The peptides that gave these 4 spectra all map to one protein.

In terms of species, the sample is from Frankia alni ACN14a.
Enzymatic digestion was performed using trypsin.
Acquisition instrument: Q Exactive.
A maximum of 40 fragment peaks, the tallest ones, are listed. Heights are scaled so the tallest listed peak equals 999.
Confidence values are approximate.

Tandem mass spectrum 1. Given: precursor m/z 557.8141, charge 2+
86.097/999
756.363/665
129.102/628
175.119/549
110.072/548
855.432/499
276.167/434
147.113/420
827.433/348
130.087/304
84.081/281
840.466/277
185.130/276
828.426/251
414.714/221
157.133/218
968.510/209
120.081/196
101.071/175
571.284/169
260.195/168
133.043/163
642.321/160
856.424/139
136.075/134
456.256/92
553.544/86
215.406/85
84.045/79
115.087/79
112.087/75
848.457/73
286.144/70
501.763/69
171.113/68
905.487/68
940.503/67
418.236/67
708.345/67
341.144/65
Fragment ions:
147.113: y1 +K
260.195: y2 +I
456.256: b4
571.284: b5 +D
286.144: b5^2
642.321: b6 +A
756.363: b7 +N
855.432: b8 +V
968.510: b9 +I
129.102: y1-H2O
130.087: y1-NH3
827.433: y8-H2O
414.714: y8-NH3^2
940.503: y9-H2O
157.133: internal IA-CO
185.130: internal IA
84.081: immonium K-NH3
86.097: immonium L/I
112.087: immonium R-NH3
Hits: {"RIADDANVIK": "99%"}

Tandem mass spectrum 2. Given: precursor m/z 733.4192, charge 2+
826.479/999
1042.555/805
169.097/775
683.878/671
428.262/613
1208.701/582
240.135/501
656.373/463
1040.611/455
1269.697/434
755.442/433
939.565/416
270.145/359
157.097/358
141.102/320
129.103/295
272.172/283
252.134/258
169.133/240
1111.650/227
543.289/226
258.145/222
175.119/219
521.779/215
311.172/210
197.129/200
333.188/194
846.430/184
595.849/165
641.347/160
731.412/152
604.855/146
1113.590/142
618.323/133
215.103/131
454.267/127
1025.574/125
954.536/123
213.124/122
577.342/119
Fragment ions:
175.119: y1 +R
272.172: y2 +P
428.262: y4 +GV
543.289: y5 +D
656.373: y6 +I
755.442: y7 +V
826.479: y8 +A
939.565: y9 +I
1040.611: y10 +T
1111.650: y11 +A
1208.701: y12 +P
604.855: y12^2
157.097: b2 +GV
258.145: b3 +T
595.849: y12-H2O^2
240.135: b3-H2O
129.103: a2
141.102: internal PA-CO
169.097: internal PA
169.133: internal VP-CO
197.129: internal VP
252.134: internal TPA-H2O
270.145: internal TPA
454.267: internal PATIA
Hits: {"GVTPATIAVIDGVPR": "99%"}
Probably co-isolated: ALPAAPVDLGIDGTR [z=2] - y3 333.188, y6 618.323, y8 846.430, y10 1042.555, y11 1113.590

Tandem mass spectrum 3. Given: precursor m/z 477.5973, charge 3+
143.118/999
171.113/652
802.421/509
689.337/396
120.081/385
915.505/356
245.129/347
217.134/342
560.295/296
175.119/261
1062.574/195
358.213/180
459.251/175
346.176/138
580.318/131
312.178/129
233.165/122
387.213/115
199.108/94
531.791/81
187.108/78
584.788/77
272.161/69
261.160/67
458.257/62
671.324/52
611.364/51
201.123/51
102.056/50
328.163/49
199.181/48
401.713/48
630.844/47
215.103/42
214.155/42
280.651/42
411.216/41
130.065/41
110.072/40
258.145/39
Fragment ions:
175.119: y1 +R
312.178: y2 +H
459.251: y3 +F
560.295: y4 +T
280.651: y4^2
689.337: y5 +E
802.421: y6 +L
401.713: y6^2
915.505: y7 +L
458.257: y7^2
1062.574: y8 +F
531.791: y8^2
580.318: y9^2 +P
387.213: y9^3
630.844: y10^2 +T
171.113: b2 +AV
272.161: b3 +T
671.324: y5-H2O
143.118: a2
199.108: internal TP
201.123: internal VT
217.134: internal PF-CO
233.165: internal FL-CO
245.129: internal PF
261.160: internal FL
346.176: internal TPF
358.213: internal PFL
102.056: immonium E
110.072: immonium H
120.081: immonium F
Hits: {"AVTPFLLETFHR": "99%"}

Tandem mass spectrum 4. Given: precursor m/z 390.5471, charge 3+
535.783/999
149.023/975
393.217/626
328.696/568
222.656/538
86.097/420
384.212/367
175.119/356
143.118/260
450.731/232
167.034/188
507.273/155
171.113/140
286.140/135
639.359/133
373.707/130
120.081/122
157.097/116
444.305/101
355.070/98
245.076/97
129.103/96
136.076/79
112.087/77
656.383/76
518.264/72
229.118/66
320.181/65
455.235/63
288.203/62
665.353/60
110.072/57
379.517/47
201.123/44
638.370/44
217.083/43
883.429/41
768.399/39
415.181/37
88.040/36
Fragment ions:
175.119: y1 +R
444.305: y3 +LR
222.656: y3^2
656.383: y5 +PD
328.696: y5^2
393.217: y6^2 +E
450.731: y7^2 +D
507.273: y8^2 +L
535.783: y9^2 +G
157.097: b2 +VG
638.370: y5-H2O
639.359: y5-NH3
320.181: y5-NH3^2
768.399: y6-NH3
384.212: y6-H2O^2
883.429: y7-NH3
129.103: a2
143.118: internal GL-CO
171.113: internal GL
201.123: internal LD-CO
217.083: internal DE-CO
229.118: internal LD
245.076: internal DE
286.140: internal GLD
415.181: internal GLDE
86.097: immonium L/I
88.040: immonium D
112.087: immonium R-NH3
Hits: {"VGLDEPDLRR": "99%"}

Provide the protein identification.
Pseudouridine-5'-phosphate glycosidase (psuG, Q0RBB8).

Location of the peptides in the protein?
GVTPATIAVIDGVPR (55-69), VGLDEPDLRR (70-79), RIADDANVIK (79-88), AVTPFLLETFHR (263-274).

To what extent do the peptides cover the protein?
13% of the protein: 46 of 361 residues.